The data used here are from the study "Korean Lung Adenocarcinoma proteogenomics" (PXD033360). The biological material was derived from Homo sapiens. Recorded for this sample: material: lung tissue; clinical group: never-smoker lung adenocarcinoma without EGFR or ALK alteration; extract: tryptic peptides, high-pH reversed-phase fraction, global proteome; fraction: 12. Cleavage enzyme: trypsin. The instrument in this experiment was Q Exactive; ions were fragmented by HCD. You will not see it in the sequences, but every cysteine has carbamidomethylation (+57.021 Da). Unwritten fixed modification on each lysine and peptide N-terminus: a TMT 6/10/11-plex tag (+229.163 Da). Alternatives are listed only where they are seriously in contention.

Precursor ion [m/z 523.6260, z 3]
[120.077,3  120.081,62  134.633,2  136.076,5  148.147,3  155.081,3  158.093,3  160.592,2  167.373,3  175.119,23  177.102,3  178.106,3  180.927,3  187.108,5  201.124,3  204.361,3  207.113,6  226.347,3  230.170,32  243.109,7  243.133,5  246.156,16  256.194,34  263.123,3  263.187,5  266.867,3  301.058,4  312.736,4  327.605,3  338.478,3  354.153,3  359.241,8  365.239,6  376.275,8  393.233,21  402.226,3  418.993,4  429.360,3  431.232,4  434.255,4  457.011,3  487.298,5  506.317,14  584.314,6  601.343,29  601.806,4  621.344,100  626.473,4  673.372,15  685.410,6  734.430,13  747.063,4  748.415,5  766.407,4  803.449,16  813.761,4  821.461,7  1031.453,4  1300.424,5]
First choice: YLDLSFNQIAR
Confidence: 99%
Modifications: only the fixed ones; Theoretical neutral mass: 1567.8561 Da; Precursor error: +0.0 ppm; Bonds covered: 10 of 10; Protein: Lumican (LUM, P51884); Species: Homo sapiens; Observed mass: 1567.856 Da; Specificity: one end was not made by the enzyme; Order not fixed by the main ion series: none
Peak identities: 120.081: Imm-F, 136.076: Imm-Y, 158.093: y1-NH3+, 175.119: y1+, 201.124: LS internal, 230.170: whole tag, 243.109: NQ internal, 246.156: y2+, 359.241: y3+, 365.239: a1+, 393.233: b1+, 487.298: y4+, 506.317: b2+, 584.314: y5-NH3+, 601.343: y5+, 621.344: b3+, 734.430: b4+, 748.415: y6+, 803.449: b5-H2O+, 821.461: b5+